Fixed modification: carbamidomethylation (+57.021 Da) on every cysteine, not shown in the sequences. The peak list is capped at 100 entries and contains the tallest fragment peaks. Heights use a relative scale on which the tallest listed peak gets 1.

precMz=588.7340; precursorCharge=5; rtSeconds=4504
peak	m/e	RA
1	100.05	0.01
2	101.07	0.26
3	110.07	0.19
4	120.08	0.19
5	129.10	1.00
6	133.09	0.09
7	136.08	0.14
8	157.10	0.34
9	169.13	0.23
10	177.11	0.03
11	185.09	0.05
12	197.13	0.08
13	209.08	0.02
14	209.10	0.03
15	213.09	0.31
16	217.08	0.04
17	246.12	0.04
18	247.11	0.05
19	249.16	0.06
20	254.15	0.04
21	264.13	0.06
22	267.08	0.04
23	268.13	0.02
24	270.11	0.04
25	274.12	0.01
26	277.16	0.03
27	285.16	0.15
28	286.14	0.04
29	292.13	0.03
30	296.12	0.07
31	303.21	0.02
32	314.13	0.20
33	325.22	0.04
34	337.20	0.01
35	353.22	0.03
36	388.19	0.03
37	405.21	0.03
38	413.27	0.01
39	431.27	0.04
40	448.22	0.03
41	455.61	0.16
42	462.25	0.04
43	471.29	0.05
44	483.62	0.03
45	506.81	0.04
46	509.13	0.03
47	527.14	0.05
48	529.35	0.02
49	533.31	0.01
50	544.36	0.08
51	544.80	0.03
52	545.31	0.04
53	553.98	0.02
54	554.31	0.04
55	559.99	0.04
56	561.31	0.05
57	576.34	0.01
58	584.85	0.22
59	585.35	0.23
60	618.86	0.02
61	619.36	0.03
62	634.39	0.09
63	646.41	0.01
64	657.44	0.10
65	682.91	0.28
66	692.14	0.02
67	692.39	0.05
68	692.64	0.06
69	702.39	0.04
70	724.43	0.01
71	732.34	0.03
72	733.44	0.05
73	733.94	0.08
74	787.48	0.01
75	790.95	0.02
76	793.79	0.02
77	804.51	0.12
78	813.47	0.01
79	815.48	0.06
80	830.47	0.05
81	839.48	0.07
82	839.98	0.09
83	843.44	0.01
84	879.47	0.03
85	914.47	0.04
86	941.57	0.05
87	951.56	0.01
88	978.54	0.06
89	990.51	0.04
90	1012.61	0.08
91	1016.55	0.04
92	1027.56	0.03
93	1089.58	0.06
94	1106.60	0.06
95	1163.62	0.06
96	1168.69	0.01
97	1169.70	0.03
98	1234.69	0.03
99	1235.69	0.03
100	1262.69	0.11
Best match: GVQYLIERGFVPDTPVGVAHFLLQRK [99%]
Formula: C137H215N37O35
Bonds covered: 19 of 25
Protein: IQ motif and SEC7 domain-containing protein 1 (IQSEC1, Q6DN90)
Protein positions: 542-567
Fragment matches:
- y2, 303.21
- y3, 431.27
- y4, 544.36
- y5, 657.44
- y6, 804.51
- y7, 941.57
- y7++, 471.29
- y8, 1012.61
- y8++, 506.81
- y10, 1168.69
- y10++, 584.85
- y11++, 634.39
- y12++, 682.91
- y12+++, 455.61
- y13++, 733.44
- y14++, 790.95
- y15++, 839.48
- y15+++, 559.99
- y21+++, 793.79
- b2, 157.10
- b3, 285.16
- b4, 448.22
- b9, 1016.55
- b10, 1163.62
- b11, 1262.69
- y6-NH3, 787.48
- y10-NH3++, 576.34
- y13-H2O++, 724.43
- y15-H2O++, 830.47
- b3-NH3, 268.13
- a2, 129.10
- a11, 1234.69
- internal VP-CO, 169.13
- internal PD-CO, 185.09
- internal VP, 197.13
- internal AH, 209.10
- internal PD, 213.09
- internal DT, 217.08
- internal YL-CO, 249.16
- internal PVG, 254.15
- internal QY-CO, 264.13
- internal YL, 277.16
- internal QY, 292.13
- internal PDT-H2O, 296.12
- internal PDT, 314.13
- internal PVGV, 353.22
- internal QYL, 405.21
- internal PVGVAH, 561.31
- immonium Q, 101.07
- immonium H, 110.07
- immonium F, 120.08
- immonium Y, 136.08
- y10++ M+1, 585.35
- y13++ M+1, 733.94
- y15++ M+1, 839.98
- a11 M+1, 1235.69

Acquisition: The biological source of the sample is Homo sapiens. The sample: material: cells; method: Q Exactive LC-MS/MS. Fragmentation type: HCD.